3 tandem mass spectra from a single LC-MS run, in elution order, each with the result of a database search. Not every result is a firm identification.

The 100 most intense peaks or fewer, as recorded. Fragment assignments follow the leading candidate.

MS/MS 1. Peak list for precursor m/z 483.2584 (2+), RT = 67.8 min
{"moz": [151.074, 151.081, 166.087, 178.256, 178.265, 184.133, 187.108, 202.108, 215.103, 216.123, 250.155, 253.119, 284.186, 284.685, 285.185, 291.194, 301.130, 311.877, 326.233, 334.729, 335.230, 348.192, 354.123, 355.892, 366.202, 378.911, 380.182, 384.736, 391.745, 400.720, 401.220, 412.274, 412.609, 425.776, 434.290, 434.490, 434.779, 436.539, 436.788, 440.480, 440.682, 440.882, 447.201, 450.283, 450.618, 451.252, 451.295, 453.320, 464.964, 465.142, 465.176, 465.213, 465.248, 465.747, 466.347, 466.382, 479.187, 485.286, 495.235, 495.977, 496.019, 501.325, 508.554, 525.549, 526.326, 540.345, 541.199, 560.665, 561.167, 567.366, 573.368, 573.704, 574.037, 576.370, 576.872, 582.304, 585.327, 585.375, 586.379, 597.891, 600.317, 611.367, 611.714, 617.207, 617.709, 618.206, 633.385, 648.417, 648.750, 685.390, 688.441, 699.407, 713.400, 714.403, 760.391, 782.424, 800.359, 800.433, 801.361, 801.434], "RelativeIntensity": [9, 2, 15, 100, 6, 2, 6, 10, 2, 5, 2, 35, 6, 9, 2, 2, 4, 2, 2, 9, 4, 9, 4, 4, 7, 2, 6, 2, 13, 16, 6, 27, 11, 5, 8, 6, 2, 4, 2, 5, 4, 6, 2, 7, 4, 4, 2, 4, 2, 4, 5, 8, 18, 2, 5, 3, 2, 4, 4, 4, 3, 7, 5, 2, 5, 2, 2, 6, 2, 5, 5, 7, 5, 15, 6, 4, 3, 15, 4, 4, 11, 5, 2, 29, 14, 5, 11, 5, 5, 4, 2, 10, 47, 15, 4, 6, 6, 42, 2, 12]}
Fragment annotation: 713.400 (b6) | 800.433 (b7) | 253.119 (y2) | 400.720 (b7^2) | 714.403 (b6 M+1) | 166.087 (y1) | 801.434 (b7 M+1) | 600.317 (b5) | 348.192 (y3-H2O) | 366.202 (y3) | 401.220 (b7^2 M+1) | 782.424 (b7-H2O) | 301.130 (b2) | 582.304 (b5-H2O)
Interpretation: HYVSILSF, low, 60%

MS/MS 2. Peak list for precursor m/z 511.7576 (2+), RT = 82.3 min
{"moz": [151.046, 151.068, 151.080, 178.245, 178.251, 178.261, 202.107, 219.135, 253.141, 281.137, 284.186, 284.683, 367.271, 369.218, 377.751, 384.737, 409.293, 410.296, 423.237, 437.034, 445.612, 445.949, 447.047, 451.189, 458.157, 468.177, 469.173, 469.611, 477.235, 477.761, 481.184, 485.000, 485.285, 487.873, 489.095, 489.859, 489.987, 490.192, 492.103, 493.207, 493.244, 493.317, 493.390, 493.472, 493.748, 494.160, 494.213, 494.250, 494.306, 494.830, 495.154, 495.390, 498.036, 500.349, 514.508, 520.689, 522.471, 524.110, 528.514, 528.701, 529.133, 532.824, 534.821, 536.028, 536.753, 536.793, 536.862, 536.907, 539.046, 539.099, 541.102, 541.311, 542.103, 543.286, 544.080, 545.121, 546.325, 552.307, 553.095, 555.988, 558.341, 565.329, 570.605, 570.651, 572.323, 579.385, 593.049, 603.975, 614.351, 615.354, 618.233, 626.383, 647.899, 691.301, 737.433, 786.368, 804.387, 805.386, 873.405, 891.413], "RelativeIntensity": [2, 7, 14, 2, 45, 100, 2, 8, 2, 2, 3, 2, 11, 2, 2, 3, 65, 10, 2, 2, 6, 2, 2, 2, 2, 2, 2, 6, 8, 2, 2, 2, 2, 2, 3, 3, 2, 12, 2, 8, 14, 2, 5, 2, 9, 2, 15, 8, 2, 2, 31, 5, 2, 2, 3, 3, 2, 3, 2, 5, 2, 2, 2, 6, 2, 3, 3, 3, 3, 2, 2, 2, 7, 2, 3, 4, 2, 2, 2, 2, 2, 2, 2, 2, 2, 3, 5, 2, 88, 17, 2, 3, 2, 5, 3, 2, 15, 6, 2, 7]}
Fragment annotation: none
Interpretation: not identified

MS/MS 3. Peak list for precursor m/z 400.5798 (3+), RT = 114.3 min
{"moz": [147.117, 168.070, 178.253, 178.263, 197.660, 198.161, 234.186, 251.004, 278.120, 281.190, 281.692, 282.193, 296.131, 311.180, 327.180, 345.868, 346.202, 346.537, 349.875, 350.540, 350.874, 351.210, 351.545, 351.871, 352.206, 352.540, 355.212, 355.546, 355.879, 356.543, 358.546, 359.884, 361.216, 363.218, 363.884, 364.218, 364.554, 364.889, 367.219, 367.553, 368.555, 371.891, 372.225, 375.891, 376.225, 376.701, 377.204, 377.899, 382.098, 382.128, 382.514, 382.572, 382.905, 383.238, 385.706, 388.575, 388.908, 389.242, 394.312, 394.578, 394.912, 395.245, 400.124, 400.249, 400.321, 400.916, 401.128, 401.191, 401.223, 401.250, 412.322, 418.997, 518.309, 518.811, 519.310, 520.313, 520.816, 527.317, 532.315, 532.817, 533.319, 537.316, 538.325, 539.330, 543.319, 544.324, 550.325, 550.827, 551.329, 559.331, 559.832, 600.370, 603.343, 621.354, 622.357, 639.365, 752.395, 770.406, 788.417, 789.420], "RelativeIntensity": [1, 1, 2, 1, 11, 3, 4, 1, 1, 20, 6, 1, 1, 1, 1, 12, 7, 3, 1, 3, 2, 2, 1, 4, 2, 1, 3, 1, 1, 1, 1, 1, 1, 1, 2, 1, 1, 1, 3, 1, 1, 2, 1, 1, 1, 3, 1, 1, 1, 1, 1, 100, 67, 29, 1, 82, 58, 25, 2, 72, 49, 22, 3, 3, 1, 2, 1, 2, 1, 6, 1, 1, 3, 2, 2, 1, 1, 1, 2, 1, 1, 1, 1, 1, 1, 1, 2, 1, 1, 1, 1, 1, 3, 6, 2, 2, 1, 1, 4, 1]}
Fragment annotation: none
Interpretation: unidentified

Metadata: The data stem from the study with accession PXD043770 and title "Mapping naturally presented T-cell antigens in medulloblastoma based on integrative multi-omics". The origin of the sample is Homo sapiens. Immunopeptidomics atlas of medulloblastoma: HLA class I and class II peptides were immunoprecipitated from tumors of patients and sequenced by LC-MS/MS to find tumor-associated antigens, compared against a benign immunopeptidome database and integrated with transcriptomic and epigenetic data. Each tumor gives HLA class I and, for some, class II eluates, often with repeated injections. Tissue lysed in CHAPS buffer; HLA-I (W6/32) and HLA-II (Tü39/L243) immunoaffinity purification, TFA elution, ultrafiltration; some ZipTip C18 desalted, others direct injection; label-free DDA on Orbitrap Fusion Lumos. The analysis was done without digesting the sample with a protease. Fragmentation: CID; instrument: Orbitrap Fusion Lumos.